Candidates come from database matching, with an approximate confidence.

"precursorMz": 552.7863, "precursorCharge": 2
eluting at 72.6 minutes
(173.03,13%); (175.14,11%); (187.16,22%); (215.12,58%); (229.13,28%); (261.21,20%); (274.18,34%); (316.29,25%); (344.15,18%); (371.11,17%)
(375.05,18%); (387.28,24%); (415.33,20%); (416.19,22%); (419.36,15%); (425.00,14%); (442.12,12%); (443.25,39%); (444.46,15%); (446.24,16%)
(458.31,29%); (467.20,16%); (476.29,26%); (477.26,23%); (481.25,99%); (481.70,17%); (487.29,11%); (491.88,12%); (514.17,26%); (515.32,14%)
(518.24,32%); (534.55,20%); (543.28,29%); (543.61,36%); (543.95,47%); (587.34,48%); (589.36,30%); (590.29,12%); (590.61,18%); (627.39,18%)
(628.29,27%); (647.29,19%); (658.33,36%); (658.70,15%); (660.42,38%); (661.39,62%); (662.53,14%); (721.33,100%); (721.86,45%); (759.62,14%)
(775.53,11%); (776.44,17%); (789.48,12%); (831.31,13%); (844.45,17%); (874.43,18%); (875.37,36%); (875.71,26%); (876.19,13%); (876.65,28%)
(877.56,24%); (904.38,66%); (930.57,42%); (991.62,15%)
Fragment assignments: y1 at 175.14; y2 at 274.18; y3 at 387.28; y4 at 458.31; y5 at 587.34; y6 at 658.33; y7 at 789.48; y8 at 904.38; y9 at 991.62; b5 at 518.24; b6 at 647.29; b8 at 831.31; b9 at 930.57; a2 at 173.03; precursor-H2O²⁺ at 543.95
Candidates, best first:
#1 LSDMAEALVR, near certain
Mods: none
Precursor error: -5.8 ppm
Bonds covered: 9 of 9
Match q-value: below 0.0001
Species: Prymnesium parvum
Observed mass: 1103.558 Da
Order not fixed by the main ion series: none

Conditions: Sample organism: Prymnesium parvum. Peptides were produced with trypsin as the protease. Precursors were fragmented using CID; instrument: Orbitrap Fusion. Fragment masses are of low resolution, good to about 0.5 m/z.